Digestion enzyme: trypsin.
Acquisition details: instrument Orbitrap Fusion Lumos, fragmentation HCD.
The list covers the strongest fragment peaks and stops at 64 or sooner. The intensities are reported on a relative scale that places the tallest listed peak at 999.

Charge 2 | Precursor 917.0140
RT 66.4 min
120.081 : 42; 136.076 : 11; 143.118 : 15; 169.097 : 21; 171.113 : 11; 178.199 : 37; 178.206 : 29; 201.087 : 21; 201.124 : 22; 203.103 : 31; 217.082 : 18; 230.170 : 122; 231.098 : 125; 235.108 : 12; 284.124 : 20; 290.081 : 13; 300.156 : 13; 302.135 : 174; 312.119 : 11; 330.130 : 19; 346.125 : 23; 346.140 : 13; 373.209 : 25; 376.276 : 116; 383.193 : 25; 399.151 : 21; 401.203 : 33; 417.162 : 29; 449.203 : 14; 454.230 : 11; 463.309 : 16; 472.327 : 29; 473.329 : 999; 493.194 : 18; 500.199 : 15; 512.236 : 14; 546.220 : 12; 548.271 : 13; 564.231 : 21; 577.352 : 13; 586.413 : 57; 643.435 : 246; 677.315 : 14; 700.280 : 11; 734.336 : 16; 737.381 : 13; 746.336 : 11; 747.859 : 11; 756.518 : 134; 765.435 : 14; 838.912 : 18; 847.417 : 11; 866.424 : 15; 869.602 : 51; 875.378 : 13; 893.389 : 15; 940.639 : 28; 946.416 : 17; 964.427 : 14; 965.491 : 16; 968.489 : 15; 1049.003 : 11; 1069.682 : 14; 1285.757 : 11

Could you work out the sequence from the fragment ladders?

With a charge of 2+, the precursor at m/z 917.0140 amounts to 1832.013 Da as a neutral molecule.

y series, reading in from the C-terminus, initial value water plus a proton (19.018):
y1 376.276: +357.258 = K(+229.16)
y2 473.329: +97.053 = P
y3 586.413: +113.084 = L/I
y4 643.435: +57.022 = G
y5 756.518: +113.083 = L/I
y6 869.602: +113.084 = L/I
y7 940.639: +71.037 = A
y8 1069.682: +129.043 = E
y10 1285.757: +216.075 = a mass that would fit D + T, or E + S
Step from the last y ion to MH+: 547.26 = an unresolved gap

b ions read from the N-terminal end; the starting point is a proton (1.007):
b2 231.098: +230.091 = a mass that would fit E + T, or M + V
b3 302.135: +71.037 = A
b4 401.203: +99.068 = V
b5 548.271: +147.068 = F
b? 893.389: +345.118 = an unresolved gap
b? 964.427: +71.038 = A

Reading, N- to C-terminus: [gap 230.091]AVF[gap 216.075]EALLGLPK(+229.16) (unresolved stretches are given as masses). Mass does not tell L from I, so L stands for either.

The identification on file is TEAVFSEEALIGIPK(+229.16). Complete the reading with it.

The gap of 230.091 is TE, calculated 230.090.
The gap of 216.075 is SE, calculated 216.075.
Calculated mass 1832.013 Da; observed 1832.013 Da.

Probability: 99%
Interpreted peaks:
m/z 473.329: y2
m/z 643.435: y4
m/z 302.135: b3
m/z 756.518: y5
m/z 231.098: b2
m/z 230.170: cleaved tag
m/z 376.276: y1
m/z 586.413: y3
m/z 869.602: y6
m/z 120.081: imm F
m/z 401.203: b4
m/z 203.103: a2
m/z 417.162: internal SEEA
m/z 940.639: y7
m/z 383.193: b4-H2O
m/z 373.209: a4
m/z 346.125: internal SEE
m/z 201.087: internal EA
m/z 284.124: b3-H2O
m/z 330.130: internal EEA
m/z 217.082: internal SE
m/z 493.194: internal FSEE
m/z 946.416: b9-H2O
m/z 893.389: b8
m/z 143.118: internal AV-CO
m/z 964.427: b9
m/z 1069.682: y8
m/z 548.271: b5
m/z 875.378: b8-H2O
m/z 300.156: internal EAV
m/z 235.108: internal FS
m/z 1285.757: y10
m/z 312.119: internal EEA-H2O
m/z 746.336: b7-H2O
m/z 171.113: internal AV